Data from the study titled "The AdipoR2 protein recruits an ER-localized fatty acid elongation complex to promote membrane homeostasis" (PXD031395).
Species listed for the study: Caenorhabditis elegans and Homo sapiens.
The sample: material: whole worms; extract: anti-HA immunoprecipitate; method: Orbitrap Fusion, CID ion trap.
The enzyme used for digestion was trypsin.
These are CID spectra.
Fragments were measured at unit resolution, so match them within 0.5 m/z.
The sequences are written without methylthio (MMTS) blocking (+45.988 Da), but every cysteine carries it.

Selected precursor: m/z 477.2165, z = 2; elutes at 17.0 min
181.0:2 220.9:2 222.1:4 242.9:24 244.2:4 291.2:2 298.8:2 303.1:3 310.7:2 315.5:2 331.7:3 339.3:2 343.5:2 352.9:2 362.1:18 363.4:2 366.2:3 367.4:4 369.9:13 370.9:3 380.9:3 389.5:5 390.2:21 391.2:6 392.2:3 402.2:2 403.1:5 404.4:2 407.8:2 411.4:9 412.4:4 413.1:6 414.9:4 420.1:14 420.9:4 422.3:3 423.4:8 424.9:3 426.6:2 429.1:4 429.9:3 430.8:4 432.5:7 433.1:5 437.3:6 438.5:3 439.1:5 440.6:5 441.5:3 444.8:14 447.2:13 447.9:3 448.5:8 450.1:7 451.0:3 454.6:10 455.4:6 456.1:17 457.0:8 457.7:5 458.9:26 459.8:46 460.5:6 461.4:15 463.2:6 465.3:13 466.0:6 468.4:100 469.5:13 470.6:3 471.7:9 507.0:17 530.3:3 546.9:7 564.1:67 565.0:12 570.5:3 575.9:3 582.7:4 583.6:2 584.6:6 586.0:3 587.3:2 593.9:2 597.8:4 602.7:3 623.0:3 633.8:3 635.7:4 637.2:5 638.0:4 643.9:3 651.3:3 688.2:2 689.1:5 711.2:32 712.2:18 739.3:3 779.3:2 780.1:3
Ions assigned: y2 +QR 303.1; y3 +M[Oxidation] 450.1; y4 +G 507.0; y5 +G 564.1; y6 +F 711.2; y7 2+ +Q 420.1; y8 2+ +G 448.5; b3 +GGQ 242.9; b4 +F 390.2; b5 +G 447.2; b7 +GM[Oxidation] 651.3; b8 +Q 779.3; b5-H2O 429.1; prec-H2O 2+ 468.4; b4 M+1 391.2; y5 M+1 565.0; y6 M+1 712.2
Ranking: {"GGQFGGM[Oxidation]QR": "near certain, 99%"}
Modifications: oxidation on M7; Chemical formula: C38H60N14O13S; Theoretical neutral mass: 952.4185 Da; Precursor error: -0.1 ppm; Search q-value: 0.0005; Precursor neutral mass: 952.418 Da; Residues whose order the peaks leave open: none